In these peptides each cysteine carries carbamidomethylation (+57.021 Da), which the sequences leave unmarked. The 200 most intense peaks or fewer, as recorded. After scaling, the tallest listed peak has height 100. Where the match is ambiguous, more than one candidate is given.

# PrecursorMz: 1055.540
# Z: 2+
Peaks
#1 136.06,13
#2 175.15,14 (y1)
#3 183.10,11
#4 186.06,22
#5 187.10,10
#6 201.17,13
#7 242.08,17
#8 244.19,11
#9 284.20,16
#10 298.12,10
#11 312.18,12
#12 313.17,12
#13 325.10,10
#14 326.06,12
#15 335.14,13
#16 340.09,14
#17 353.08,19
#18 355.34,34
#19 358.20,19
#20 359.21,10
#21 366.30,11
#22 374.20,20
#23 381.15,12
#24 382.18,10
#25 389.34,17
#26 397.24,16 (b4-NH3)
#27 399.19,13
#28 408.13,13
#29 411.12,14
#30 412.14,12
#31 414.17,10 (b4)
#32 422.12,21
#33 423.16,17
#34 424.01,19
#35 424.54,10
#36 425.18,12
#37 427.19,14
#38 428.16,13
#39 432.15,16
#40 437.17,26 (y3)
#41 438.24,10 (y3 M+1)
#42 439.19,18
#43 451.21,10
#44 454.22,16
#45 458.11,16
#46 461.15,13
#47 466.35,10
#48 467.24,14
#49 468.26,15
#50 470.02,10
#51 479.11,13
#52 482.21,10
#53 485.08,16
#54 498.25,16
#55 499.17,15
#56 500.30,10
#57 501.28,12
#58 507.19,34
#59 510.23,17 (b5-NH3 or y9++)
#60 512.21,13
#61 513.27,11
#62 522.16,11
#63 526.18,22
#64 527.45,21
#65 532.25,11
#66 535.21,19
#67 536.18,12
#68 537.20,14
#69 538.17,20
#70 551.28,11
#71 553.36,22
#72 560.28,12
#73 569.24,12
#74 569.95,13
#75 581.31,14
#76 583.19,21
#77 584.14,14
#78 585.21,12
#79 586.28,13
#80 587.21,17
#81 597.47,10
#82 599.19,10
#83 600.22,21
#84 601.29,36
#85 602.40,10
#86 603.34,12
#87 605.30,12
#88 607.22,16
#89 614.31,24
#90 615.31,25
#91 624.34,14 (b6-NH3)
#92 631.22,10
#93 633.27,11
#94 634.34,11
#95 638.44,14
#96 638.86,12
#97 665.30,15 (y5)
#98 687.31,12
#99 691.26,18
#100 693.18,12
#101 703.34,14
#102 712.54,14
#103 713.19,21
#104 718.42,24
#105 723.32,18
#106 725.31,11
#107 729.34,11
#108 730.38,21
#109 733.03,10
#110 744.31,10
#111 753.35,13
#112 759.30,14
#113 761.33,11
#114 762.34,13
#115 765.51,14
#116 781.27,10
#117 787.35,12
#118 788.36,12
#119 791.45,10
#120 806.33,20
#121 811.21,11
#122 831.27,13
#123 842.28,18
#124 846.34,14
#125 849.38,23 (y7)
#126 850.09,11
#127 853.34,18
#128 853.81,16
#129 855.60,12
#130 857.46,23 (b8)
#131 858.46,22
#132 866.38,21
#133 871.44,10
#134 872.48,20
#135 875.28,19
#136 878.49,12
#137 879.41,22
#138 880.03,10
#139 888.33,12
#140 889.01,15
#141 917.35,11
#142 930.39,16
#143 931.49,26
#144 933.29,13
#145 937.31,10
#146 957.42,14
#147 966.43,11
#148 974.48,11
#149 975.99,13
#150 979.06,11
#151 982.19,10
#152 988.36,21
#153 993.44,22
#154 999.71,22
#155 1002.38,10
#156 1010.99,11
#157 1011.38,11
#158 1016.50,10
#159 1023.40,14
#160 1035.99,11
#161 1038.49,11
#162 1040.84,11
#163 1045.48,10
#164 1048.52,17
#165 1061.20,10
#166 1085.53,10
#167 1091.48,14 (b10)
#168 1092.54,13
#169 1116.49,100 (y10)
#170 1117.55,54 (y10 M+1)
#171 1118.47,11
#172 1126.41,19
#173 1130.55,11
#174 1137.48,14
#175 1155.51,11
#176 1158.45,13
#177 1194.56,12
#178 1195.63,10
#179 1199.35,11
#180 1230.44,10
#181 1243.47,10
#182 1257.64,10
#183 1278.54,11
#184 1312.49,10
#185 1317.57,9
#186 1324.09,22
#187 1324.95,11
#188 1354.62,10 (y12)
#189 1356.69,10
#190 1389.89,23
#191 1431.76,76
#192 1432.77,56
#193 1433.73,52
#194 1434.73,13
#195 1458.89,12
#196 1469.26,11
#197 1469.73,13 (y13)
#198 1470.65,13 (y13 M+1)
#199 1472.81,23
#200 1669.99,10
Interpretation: TAIQLNDTHPAVAIVEMMR
Estimated confidence: 85%
Alternatives: none
PTMs: none
Monoisotopic mass: 2109.0711 Da
Matched intensity: 12%
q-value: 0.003
Precursor neutral mass: 2109.065 Da
Order taken from the database: T1-Q4, L5-N6, A11-V12, A13-I14, V15-E16

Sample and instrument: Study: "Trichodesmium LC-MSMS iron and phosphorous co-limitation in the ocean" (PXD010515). This one is from Trichodesmium erythraeum IMS101. Sample details: strain: IMS101. Proteins were digested with trypsin. Data were collected on Orbitrap Fusion. Fragment m/z values are accurate only to about 0.5.